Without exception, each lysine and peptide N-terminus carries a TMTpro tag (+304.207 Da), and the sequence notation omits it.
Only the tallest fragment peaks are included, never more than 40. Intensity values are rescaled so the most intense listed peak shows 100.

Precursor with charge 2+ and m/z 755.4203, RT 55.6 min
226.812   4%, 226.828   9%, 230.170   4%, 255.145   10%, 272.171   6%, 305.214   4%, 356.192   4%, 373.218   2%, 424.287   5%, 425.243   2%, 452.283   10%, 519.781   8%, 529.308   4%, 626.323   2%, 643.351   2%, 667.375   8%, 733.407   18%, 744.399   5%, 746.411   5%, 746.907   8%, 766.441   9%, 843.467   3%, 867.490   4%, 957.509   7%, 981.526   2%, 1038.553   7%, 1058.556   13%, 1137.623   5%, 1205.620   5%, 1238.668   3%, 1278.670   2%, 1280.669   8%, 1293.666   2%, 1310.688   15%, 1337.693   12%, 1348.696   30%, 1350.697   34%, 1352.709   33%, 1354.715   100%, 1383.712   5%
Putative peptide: FTNVTNGVTPR
Confidence in the match: very high, 99%
Not ruled out: n/a
Molecular formula: C60[13C]7H109N17[15N]2O20
Error: -0.8 ppm
Matched intensity: 31%
Stretches of unproven order: P10-R11
Peak assignments:
255.145  y2-NH3
272.171  y2
305.214  tag ion
356.192  y3-NH3
373.218  y3
424.287  a1
452.283  b1
529.308  y5
626.323  y6-NH3
643.351  y6
667.375  b3
744.399  y7
746.411  precursor-H2O²⁺
746.907  precursor-NH3²⁺
766.441  b4
843.467  y8
867.490  b5
957.509  y9
981.526  b6
1038.553  b7
1058.556  y10
1137.623  b8
1238.668  b9

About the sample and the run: The proteins underwent trypsin digestion. The mass spectrometer used for acquisition was Orbitrap Fusion Lumos.